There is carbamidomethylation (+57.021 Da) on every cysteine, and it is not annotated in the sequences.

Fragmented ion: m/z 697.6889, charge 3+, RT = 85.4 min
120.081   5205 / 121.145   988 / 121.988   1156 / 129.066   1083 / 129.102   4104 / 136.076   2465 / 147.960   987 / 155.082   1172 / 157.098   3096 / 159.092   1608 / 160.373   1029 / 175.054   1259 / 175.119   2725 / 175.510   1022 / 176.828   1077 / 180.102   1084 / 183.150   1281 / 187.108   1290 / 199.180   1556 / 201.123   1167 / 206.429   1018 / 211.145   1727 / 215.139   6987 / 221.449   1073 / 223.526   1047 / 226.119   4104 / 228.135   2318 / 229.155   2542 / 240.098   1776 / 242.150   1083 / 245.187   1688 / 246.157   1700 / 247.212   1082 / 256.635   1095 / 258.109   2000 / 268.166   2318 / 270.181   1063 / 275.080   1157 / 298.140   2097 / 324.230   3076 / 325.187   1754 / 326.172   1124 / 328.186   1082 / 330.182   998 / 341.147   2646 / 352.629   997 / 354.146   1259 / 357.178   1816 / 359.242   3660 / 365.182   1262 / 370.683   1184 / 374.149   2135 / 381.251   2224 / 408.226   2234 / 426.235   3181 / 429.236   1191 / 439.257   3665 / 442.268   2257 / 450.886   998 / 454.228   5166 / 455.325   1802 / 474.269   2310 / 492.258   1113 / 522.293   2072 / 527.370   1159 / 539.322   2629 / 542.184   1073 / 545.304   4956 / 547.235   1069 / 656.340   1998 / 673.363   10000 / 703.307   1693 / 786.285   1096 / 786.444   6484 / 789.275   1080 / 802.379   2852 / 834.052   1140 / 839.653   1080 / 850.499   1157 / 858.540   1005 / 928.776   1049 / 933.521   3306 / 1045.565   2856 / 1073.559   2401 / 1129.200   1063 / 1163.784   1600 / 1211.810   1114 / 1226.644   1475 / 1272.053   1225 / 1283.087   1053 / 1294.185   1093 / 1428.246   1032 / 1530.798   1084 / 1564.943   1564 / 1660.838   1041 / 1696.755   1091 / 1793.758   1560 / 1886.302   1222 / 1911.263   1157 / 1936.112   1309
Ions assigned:
175.119  y1 +R
246.157  y2 +A
359.242  y3 +L
474.269  y4 +D
545.304  y5 +A
673.363  y6 +Q
786.444  y7 +L
933.521  y8 +F
429.236  b4
703.307  b6 +CN
802.379  b7 +V
656.340  y6-NH3
328.186  y6-H2O++
522.293  y9-H2O++
298.140  b3-H2O
357.178  VEQ internal
374.149  CNV internal
120.081  imm(F)
Peptide call: N(+0.98)TVLCNVVEQFLQADLAR - high
Elemental formula: C90H147N25O30S; Cleavages seen: 11 of 17; Protein match: E3 ubiquitin/ISG15 ligase TRIM25 (TRIM25, Q14258); Species: Homo sapiens; Precursor neutral mass: 2090.045 Da

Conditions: This one is from Homo sapiens. The sample: clinical group: histologically normal; time: adult; material: monocytes; extract: basic reversed-phase peptide fractionation; method: basic reversed-phase fractionation, LTQ Orbitrap Elite; fraction: 04. The enzyme used for digestion was trypsin. Frag. method: HCD.